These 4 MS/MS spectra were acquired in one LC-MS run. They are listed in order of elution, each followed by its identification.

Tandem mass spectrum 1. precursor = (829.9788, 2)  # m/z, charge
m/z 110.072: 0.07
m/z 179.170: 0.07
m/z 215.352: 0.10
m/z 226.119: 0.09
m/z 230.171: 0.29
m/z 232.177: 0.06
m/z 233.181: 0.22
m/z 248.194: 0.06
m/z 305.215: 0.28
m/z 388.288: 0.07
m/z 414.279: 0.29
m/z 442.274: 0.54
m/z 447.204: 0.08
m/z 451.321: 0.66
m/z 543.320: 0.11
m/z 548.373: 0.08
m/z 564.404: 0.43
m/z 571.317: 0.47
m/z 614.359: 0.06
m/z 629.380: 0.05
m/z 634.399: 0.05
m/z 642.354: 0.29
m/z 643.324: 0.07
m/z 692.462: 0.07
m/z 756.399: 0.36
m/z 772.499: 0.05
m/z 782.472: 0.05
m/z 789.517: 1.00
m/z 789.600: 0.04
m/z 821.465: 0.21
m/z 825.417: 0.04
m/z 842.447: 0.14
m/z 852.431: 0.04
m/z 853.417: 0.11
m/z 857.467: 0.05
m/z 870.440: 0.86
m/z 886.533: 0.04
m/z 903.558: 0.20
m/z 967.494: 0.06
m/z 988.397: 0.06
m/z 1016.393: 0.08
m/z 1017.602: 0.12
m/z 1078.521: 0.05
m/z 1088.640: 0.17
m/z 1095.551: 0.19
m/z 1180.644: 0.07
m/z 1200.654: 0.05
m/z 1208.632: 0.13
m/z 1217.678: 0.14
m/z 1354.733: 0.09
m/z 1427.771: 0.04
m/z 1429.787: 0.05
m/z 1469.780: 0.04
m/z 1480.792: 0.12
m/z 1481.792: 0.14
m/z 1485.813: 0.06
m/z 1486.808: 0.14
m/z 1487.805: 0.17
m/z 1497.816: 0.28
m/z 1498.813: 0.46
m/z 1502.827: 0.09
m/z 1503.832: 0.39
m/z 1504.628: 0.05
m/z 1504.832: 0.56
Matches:
- [TMTpro]-HEANNPQLK[TMTpro]	firm, 99%
Monoisotopic mass: 1657.9397 Da | Intensity explained: 63% | Bonds covered: 8 of 8 | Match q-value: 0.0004 | Protein: Stress-induced-phosphoprotein 1 (STIP1, P31948) | Location: 101-109
Interpreted peaks:
m/z 110.072: 0.07 (H immonium)
m/z 179.170: 0.07 (unknown)
m/z 215.352: 0.10 (unknown)
m/z 226.119: 0.09 (internal-PQ)
m/z 230.171: 0.29 (unknown)
m/z 232.177: 0.06 (unknown)
m/z 233.181: 0.22 (unknown)
m/z 248.194: 0.06 (unknown)
m/z 305.215: 0.28 (tag ion)
m/z 388.288: 0.07 (unknown)
m/z 414.279: 0.29 (a1)
m/z 442.274: 0.54 (b1)
m/z 447.204: 0.08 (unknown)
m/z 451.321: 0.66 (y1)
m/z 543.320: 0.11 (a2)
m/z 548.373: 0.08 (unknown)
m/z 564.404: 0.43 (y2)
m/z 571.317: 0.47 (b2)
m/z 614.359: 0.06 (a3)
m/z 629.380: 0.05 (unknown)
m/z 634.399: 0.05 (unknown)
m/z 642.354: 0.29 (b3)
m/z 643.324: 0.07 (unknown)
m/z 692.462: 0.07 (y3)
m/z 756.399: 0.36 (b4)
m/z 772.499: 0.05 (unknown)
m/z 782.472: 0.05 (unknown)
m/z 789.517: 1.00 (y4)
m/z 789.600: 0.04 (unknown)
m/z 821.465: 0.21 (p-17^2+)
m/z 825.417: 0.04 (unknown)
m/z 842.447: 0.14 (a5)
m/z 852.431: 0.04 (b5-18)
m/z 853.417: 0.11 (b5-17)
m/z 857.467: 0.05 (unknown)
m/z 870.440: 0.86 (b5)
m/z 886.533: 0.04 (y5-17)
m/z 903.558: 0.20 (y5)
m/z 967.494: 0.06 (b6)
m/z 988.397: 0.06 (unknown)
m/z 1016.393: 0.08 (unknown)
m/z 1017.602: 0.12 (y6)
m/z 1078.521: 0.05 (b7-17)
m/z 1088.640: 0.17 (y7)
m/z 1095.551: 0.19 (b7)
m/z 1180.644: 0.07 (a8)
m/z 1200.654: 0.05 (y8-17)
m/z 1208.632: 0.13 (b8)
m/z 1217.678: 0.14 (y8)
m/z 1354.733: 0.09 (unknown)
m/z 1427.771: 0.04 (unknown)
m/z 1429.787: 0.05 (unknown)
m/z 1469.780: 0.04 (unknown)
m/z 1480.792: 0.12 (unknown)
m/z 1481.792: 0.14 (unknown)
m/z 1485.813: 0.06 (unknown)
m/z 1486.808: 0.14 (unknown)
m/z 1487.805: 0.17 (unknown)
m/z 1497.816: 0.28 (unknown)
m/z 1498.813: 0.46 (unknown)
m/z 1502.827: 0.09 (unknown)
m/z 1503.832: 0.39 (unknown)
m/z 1504.628: 0.05 (unknown)
m/z 1504.832: 0.56 (unknown)

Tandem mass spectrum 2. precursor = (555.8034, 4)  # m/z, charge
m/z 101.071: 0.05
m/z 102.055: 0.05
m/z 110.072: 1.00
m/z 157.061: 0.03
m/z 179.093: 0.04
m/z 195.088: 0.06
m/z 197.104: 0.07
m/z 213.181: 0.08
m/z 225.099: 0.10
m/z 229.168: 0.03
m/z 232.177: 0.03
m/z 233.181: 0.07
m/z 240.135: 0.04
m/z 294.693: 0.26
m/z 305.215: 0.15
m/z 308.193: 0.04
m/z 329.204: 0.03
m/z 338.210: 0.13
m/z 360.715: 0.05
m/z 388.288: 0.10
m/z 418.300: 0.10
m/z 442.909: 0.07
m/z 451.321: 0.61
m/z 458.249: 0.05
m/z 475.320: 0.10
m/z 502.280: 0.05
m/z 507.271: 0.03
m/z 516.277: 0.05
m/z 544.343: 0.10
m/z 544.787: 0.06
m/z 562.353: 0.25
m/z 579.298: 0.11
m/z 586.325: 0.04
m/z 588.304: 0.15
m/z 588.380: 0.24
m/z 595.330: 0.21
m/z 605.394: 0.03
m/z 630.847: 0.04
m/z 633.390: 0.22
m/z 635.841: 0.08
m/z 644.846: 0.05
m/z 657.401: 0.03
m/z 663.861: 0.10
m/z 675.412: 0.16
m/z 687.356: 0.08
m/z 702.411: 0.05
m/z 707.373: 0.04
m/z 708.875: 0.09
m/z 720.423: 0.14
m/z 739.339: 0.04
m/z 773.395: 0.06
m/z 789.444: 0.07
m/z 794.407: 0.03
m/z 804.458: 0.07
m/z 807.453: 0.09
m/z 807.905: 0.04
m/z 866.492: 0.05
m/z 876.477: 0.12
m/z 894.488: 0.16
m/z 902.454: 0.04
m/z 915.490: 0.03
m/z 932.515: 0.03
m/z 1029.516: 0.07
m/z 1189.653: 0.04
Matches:
- [TMTpro]-LGSASSSHGSIQESHK[TMTpro]	firm, 99%
Monoisotopic mass: 2219.1792 Da | Intensity explained: 88% | Bonds covered: 15 of 15 | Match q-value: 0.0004 | Protein: Calcium/calmodulin-dependent protein kinase type IV (CAMK4, Q16566) | Location: 339-354
Interpreted peaks:
m/z 101.071: 0.05 (Q immonium)
m/z 102.055: 0.05 (E immonium)
m/z 110.072: 1.00 (H immonium)
m/z 157.061: 0.03 (unknown)
m/z 179.093: 0.04 (unknown)
m/z 195.088: 0.06 (internal-HG)
m/z 197.104: 0.07 (internal-SH-28)
m/z 213.181: 0.08 (unknown)
m/z 225.099: 0.10 (internal-SH)
m/z 229.168: 0.03 (unknown)
m/z 232.177: 0.03 (unknown)
m/z 233.181: 0.07 (unknown)
m/z 240.135: 0.04 (unknown)
m/z 294.693: 0.26 (y2^2+)
m/z 305.215: 0.15 (tag ion)
m/z 308.193: 0.04 (unknown)
m/z 329.204: 0.03 (y3-18^2+)
m/z 338.210: 0.13 (y3^2+)
m/z 360.715: 0.05 (unknown)
m/z 388.288: 0.10 (unknown)
m/z 418.300: 0.10 (b1)
m/z 442.909: 0.07 (y9^3+)
m/z 451.321: 0.61 (y1)
m/z 458.249: 0.05 (y5-17^2+)
m/z 475.320: 0.10 (b2)
m/z 502.280: 0.05 (unknown)
m/z 507.271: 0.03 (b8-18^2+)
m/z 516.277: 0.05 (b8^2+)
m/z 544.343: 0.10 (b3-18)
m/z 544.787: 0.06 (b9^2+)
m/z 562.353: 0.25 (b3)
m/z 579.298: 0.11 (b10-18^2+)
m/z 586.325: 0.04 (y8-18^2+)
m/z 588.304: 0.15 (b10^2+)
m/z 588.380: 0.24 (y2)
m/z 595.330: 0.21 (y8^2+)
m/z 605.394: 0.03 (a4)
m/z 630.847: 0.04 (unknown)
m/z 633.390: 0.22 (b4)
m/z 635.841: 0.08 (b11-18^2+)
m/z 644.846: 0.05 (b11^2+)
m/z 657.401: 0.03 (y3-18)
m/z 663.861: 0.10 (y9^2+)
m/z 675.412: 0.16 (y3)
m/z 687.356: 0.08 (unknown)
m/z 702.411: 0.05 (b5-18)
m/z 707.373: 0.04 (y10^2+)
m/z 708.875: 0.09 (b12^2+)
m/z 720.423: 0.14 (b5)
m/z 739.339: 0.04 (unknown)
m/z 773.395: 0.06 (b13^2+)
m/z 789.444: 0.07 (b6-18)
m/z 794.407: 0.03 (y12^2+)
m/z 804.458: 0.07 (y4)
m/z 807.453: 0.09 (b6)
m/z 807.905: 0.04 (b14-18^2+)
m/z 866.492: 0.05 (a7)
m/z 876.477: 0.12 (b7-18)
m/z 894.488: 0.16 (b7)
m/z 902.454: 0.04 (unknown)
m/z 915.490: 0.03 (y5-17)
m/z 932.515: 0.03 (y5)
m/z 1029.516: 0.07 (unknown)
m/z 1189.653: 0.04 (y8)

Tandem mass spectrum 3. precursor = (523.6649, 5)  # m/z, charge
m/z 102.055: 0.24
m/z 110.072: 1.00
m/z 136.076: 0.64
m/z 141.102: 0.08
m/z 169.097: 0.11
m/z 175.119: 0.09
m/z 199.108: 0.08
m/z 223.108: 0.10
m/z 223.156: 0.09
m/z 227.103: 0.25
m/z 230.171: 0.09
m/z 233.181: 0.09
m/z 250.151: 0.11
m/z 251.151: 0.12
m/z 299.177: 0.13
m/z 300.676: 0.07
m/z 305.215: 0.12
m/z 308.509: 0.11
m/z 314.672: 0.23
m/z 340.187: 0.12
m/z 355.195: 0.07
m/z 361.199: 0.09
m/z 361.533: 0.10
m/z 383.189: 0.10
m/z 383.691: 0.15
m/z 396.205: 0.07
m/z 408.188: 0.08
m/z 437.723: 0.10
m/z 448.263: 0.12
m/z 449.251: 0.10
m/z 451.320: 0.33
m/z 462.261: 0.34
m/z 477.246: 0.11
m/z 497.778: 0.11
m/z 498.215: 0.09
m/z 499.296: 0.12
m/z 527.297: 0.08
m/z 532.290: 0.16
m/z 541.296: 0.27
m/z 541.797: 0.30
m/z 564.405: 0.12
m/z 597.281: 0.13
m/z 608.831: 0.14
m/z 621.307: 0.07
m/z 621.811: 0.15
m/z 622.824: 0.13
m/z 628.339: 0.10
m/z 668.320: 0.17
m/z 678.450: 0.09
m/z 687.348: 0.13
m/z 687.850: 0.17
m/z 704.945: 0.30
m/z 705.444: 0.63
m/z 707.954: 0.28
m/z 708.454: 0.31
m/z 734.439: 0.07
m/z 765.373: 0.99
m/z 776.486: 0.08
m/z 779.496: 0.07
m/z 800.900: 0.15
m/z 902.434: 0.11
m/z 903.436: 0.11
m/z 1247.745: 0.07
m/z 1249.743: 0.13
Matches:
- [TMTpro]-NNRPHASYEPELHPAVC[Carbamidomethyl]YR	firm, 99%
Monoisotopic mass: 2613.2831 Da | Intensity explained: 59% | Bonds covered: 11 of 18 | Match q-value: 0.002 | Protein: TATA box-binding protein-like 1 (TBPL1, P62380) | Location: 123-141
Interpreted peaks:
m/z 102.055: 0.24 (E immonium)
m/z 110.072: 1.00 (H immonium)
m/z 136.076: 0.64 (Y immonium)
m/z 141.102: 0.08 (internal-PA-28)
m/z 169.097: 0.11 (internal-PA)
m/z 175.119: 0.09 (y1)
m/z 199.108: 0.08 (internal-EP-28)
m/z 223.108: 0.10 (unknown)
m/z 223.156: 0.09 (internal-LH-28)
m/z 227.103: 0.25 (internal-EP)
m/z 230.171: 0.09 (unknown)
m/z 233.181: 0.09 (unknown)
m/z 250.151: 0.11 (unknown)
m/z 251.151: 0.12 (internal-LH)
m/z 299.177: 0.13 (unknown)
m/z 300.676: 0.07 (unknown)
m/z 305.215: 0.12 (tag ion)
m/z 308.509: 0.11 (b5^3+)
m/z 314.672: 0.23 (unknown)
m/z 340.187: 0.12 (internal-PEL)
m/z 355.195: 0.07 (unknown)
m/z 361.199: 0.09 (b7^3+)
m/z 361.533: 0.10 (b7^3+ M+1)
m/z 383.189: 0.10 (y6^2+)
m/z 383.691: 0.15 (unknown)
m/z 396.205: 0.07 (unknown)
m/z 408.188: 0.08 (unknown)
m/z 437.723: 0.10 (unknown)
m/z 448.263: 0.12 (unknown)
m/z 449.251: 0.10 (unknown)
m/z 451.320: 0.33 (unknown)
m/z 462.261: 0.34 (b5^2+)
m/z 477.246: 0.11 (internal-PELH)
m/z 497.778: 0.11 (b6^2+)
m/z 498.215: 0.09 (y3)
m/z 499.296: 0.12 (unknown)
m/z 527.297: 0.08 (unknown)
m/z 532.290: 0.16 (b7-18^2+)
m/z 541.296: 0.27 (b7^2+)
m/z 541.797: 0.30 (b7^2+ M+1)
m/z 564.405: 0.12 (unknown)
m/z 597.281: 0.13 (y4)
m/z 608.831: 0.14 (unknown)
m/z 621.307: 0.07 (y10^2+)
m/z 621.811: 0.15 (unknown)
m/z 622.824: 0.13 (b8^2+)
m/z 628.339: 0.10 (unknown)
m/z 668.320: 0.17 (y5)
m/z 678.450: 0.09 (unknown)
m/z 687.348: 0.13 (b9^2+)
m/z 687.850: 0.17 (b9^2+ M+1)
m/z 704.945: 0.30 (unknown)
m/z 705.444: 0.63 (unknown)
m/z 707.954: 0.28 (unknown)
m/z 708.454: 0.31 (unknown)
m/z 734.439: 0.07 (unknown)
m/z 765.373: 0.99 (y6)
m/z 776.486: 0.08 (unknown)
m/z 779.496: 0.07 (unknown)
m/z 800.900: 0.15 (unknown)
m/z 902.434: 0.11 (y7)
m/z 903.436: 0.11 (y7 M+1)
m/z 1247.745: 0.07 (unknown)
m/z 1249.743: 0.13 (unknown)

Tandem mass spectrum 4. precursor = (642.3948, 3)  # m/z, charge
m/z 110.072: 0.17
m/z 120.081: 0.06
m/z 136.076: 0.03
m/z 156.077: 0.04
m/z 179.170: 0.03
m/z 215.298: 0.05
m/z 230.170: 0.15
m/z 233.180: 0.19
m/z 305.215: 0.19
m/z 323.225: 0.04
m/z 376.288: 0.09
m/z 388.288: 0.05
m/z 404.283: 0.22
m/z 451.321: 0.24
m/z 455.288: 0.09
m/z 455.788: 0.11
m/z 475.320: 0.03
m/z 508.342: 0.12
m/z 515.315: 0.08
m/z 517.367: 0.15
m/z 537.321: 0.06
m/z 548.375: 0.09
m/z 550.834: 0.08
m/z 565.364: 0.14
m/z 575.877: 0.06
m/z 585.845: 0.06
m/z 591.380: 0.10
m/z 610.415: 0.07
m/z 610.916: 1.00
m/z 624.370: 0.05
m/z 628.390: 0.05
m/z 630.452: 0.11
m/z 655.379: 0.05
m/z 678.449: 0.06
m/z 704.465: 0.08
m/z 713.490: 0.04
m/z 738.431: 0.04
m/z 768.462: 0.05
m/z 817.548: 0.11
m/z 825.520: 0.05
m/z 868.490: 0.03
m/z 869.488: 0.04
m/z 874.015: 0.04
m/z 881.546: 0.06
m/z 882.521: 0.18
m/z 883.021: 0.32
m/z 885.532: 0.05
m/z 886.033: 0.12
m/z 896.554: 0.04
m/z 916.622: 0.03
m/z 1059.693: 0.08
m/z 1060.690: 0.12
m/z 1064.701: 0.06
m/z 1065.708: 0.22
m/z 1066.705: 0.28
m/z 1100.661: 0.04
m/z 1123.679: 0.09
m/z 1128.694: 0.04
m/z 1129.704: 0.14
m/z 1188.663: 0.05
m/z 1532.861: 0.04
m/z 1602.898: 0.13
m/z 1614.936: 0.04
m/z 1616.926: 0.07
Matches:
- [TMTpro]-K[TMTpro]YEAFLNK[TMTpro]	good, 90%
Monoisotopic mass: 1924.1604 Da | Intensity explained: 16% | Bonds covered: 6 of 7 | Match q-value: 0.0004 | Protein: Serine/threonine-protein kinase TBK1 (TBK1, Q9UHD2) | Location: 608-615
Interpreted peaks:
m/z 110.072: 0.17 (unknown)
m/z 120.081: 0.06 (F immonium)
m/z 136.076: 0.03 (Y immonium)
m/z 156.077: 0.04 (unknown)
m/z 179.170: 0.03 (unknown)
m/z 215.298: 0.05 (unknown)
m/z 230.170: 0.15 (unknown)
m/z 233.180: 0.19 (unknown)
m/z 305.215: 0.19 (tag ion)
m/z 323.225: 0.04 (unknown)
m/z 376.288: 0.09 (unknown)
m/z 388.288: 0.05 (unknown)
m/z 404.283: 0.22 (unknown)
m/z 451.321: 0.24 (y1)
m/z 455.288: 0.09 (unknown)
m/z 455.788: 0.11 (unknown)
m/z 475.320: 0.03 (unknown)
m/z 508.342: 0.12 (unknown)
m/z 515.315: 0.08 (b3^2+)
m/z 517.367: 0.15 (unknown)
m/z 537.321: 0.06 (unknown)
m/z 548.375: 0.09 (unknown)
m/z 550.834: 0.08 (b4^2+)
m/z 565.364: 0.14 (y2)
m/z 575.877: 0.06 (unknown)
m/z 585.845: 0.06 (unknown)
m/z 591.380: 0.10 (unknown)
m/z 610.415: 0.07 (unknown)
m/z 610.916: 1.00 (unknown)
m/z 624.370: 0.05 (b5^2+)
m/z 628.390: 0.05 (unknown)
m/z 630.452: 0.11 (unknown)
m/z 655.379: 0.05 (unknown)
m/z 678.449: 0.06 (y3)
m/z 704.465: 0.08 (unknown)
m/z 713.490: 0.04 (unknown)
m/z 738.431: 0.04 (unknown)
m/z 768.462: 0.05 (unknown)
m/z 817.548: 0.11 (unknown)
m/z 825.520: 0.05 (y4)
m/z 868.490: 0.03 (unknown)
m/z 869.488: 0.04 (unknown)
m/z 874.015: 0.04 (unknown)
m/z 881.546: 0.06 (unknown)
m/z 882.521: 0.18 (unknown)
m/z 883.021: 0.32 (unknown)
m/z 885.532: 0.05 (unknown)
m/z 886.033: 0.12 (unknown)
m/z 896.554: 0.04 (y5)
m/z 916.622: 0.03 (unknown)
m/z 1059.693: 0.08 (unknown)
m/z 1060.690: 0.12 (unknown)
m/z 1064.701: 0.06 (unknown)
m/z 1065.708: 0.22 (unknown)
m/z 1066.705: 0.28 (unknown)
m/z 1100.661: 0.04 (b4)
m/z 1123.679: 0.09 (unknown)
m/z 1128.694: 0.04 (unknown)
m/z 1129.704: 0.14 (unknown)
m/z 1188.663: 0.05 (y7)
m/z 1532.861: 0.04 (unknown)
m/z 1602.898: 0.13 (unknown)
m/z 1614.936: 0.04 (unknown)
m/z 1616.926: 0.07 (unknown)

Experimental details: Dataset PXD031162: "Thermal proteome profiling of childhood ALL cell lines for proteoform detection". Taxonomy: Homo sapiens. Experimental condition: material: cells; health: childhood B cell precursor acute lymphoblastic leukemia; extract: soluble protein after heat treatment; fraction: 55. Proteins were subjected to digestion with trypsin. For these measurements the instrument was Q Exactive HF and fragmentation was done by HCD.